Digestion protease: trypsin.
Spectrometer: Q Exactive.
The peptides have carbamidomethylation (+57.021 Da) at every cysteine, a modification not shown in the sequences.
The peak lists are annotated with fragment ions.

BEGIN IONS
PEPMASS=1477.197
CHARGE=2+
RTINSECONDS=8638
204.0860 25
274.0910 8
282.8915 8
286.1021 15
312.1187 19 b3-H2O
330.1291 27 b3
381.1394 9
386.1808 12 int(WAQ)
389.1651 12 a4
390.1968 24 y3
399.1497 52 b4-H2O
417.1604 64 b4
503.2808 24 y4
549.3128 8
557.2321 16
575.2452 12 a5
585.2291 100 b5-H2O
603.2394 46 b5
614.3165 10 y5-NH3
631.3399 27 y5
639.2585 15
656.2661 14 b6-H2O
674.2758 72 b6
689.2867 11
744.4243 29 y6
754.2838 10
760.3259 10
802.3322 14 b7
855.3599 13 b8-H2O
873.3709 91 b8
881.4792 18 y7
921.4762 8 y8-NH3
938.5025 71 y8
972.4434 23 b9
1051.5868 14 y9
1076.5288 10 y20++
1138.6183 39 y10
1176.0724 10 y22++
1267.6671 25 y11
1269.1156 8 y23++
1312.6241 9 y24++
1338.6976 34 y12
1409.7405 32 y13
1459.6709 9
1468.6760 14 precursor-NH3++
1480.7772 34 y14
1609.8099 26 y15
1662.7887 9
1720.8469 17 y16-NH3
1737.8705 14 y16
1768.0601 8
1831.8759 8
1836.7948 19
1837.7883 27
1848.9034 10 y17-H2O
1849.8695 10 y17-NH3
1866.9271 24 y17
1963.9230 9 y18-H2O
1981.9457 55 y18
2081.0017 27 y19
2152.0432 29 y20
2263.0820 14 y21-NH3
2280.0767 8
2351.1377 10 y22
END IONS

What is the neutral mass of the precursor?
2952.379 Da, where the mass equals 2 times (m/z − 1.00728).

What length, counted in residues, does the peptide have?
A total of 27 residues.

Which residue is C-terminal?
Lysine [K].

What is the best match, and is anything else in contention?
[+42.0106]-ATDSWAQAVDEQEAAAESIGHLQLNEK, probability 0.99

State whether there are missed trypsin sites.
None were missed.